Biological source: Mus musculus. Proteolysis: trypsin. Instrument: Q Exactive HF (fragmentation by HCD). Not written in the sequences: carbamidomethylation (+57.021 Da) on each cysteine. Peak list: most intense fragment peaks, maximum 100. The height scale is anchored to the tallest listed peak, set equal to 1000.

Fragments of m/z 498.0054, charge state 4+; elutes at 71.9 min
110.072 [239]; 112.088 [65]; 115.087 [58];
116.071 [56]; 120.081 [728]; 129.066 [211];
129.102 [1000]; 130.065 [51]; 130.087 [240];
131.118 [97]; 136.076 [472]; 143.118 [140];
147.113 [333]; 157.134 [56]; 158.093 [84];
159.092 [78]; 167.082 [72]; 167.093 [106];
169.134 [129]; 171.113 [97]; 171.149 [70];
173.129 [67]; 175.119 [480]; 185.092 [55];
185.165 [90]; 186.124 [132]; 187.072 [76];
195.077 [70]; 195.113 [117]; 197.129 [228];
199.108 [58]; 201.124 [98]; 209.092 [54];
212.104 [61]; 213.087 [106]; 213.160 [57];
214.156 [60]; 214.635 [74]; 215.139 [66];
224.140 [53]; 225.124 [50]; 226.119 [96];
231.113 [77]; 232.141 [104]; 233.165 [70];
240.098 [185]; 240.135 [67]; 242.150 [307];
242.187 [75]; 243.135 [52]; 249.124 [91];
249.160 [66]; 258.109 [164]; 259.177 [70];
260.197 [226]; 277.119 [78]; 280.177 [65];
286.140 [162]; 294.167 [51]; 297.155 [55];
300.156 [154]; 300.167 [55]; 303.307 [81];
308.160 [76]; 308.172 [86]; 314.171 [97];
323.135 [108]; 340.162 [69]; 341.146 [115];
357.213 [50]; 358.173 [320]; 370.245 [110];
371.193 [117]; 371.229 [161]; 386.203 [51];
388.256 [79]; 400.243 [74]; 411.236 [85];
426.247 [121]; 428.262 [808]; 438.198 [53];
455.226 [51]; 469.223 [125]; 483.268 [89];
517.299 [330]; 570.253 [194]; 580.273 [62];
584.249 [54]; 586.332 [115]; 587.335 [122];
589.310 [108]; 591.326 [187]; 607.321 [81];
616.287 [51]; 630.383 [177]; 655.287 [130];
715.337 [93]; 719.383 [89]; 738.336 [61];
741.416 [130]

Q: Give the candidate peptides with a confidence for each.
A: KNDPDAGKEFEQIEQLK (very high, 99%)

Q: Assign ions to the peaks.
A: 120.081 [Imm-F] | 129.102 [y1-H2O] | 130.087 [y1-NH3] | 147.113 [y1] | 226.119 [b2-NH3] | 242.187 [y2-H2O] | 260.197 [y2] | 277.119 [b5-NH3(2+)] | 340.162 [b3-H2O] | 341.146 [b3-NH3] | 358.173 [b3] | 370.245 [y3-H2O] | 371.193 [int EQI] | 371.229 [y3-NH3] | 386.203 [int AGKE] | 388.256 [y3] | 438.198 [b4-NH3] | 455.226 [b4] | 469.223 [b9-H2O(2+)] | 517.299 [y4] | 570.253 [b5] | 616.287 [b11(2+)] | 630.383 [y5] | 741.416 [y6-NH3]

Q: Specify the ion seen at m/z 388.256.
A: The peak at m/z 388.256 is the ion y3, which here means the last 3 residues (QLK), charge 1+.

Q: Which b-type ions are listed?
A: b3, b4, b5 and b11.